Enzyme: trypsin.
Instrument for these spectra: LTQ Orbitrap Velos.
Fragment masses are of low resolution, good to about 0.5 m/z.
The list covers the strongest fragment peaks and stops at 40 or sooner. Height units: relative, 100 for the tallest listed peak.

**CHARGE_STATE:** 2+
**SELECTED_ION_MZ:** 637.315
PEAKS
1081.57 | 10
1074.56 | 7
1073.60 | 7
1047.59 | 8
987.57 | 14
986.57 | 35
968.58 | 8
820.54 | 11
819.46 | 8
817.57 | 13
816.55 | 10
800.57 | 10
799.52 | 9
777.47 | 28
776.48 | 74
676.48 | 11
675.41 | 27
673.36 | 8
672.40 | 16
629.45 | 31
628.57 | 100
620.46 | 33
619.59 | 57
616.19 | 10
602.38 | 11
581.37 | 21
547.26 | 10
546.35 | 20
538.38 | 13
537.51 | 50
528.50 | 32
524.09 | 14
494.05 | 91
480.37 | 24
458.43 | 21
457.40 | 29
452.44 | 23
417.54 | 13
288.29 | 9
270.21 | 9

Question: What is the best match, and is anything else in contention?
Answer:
* EASPITEEEIR (prob. 0.99)

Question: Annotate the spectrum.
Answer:
m/z 270.21: b3-H2O
m/z 288.29: y2
m/z 480.37: b5-H2O
m/z 494.05: y8++
m/z 537.51: y9++
m/z 546.35: y4
m/z 547.26: y4 13C
m/z 581.37: b6-H2O
m/z 628.57: precursor-H2O++
m/z 675.41: y5
m/z 676.48: y5 13C
m/z 776.48: y6
m/z 777.47: y6 13C
m/z 968.58: y8-H2O or b9-H2O
m/z 986.57: y8
m/z 987.57: y8 13C
m/z 1073.60: y9
m/z 1081.57: b10-H2O

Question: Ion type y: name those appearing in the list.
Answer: y2, y4, y5, y6, y8 and y9.

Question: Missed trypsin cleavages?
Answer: There are none.

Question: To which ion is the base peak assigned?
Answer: m/z 628.57 is precursor-H2O++: the whole peptide after loss of water.

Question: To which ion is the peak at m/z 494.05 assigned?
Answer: The m/z 494.05 peak is y8++, meaning the last 8 residues (PITEEEIR), charge 2+.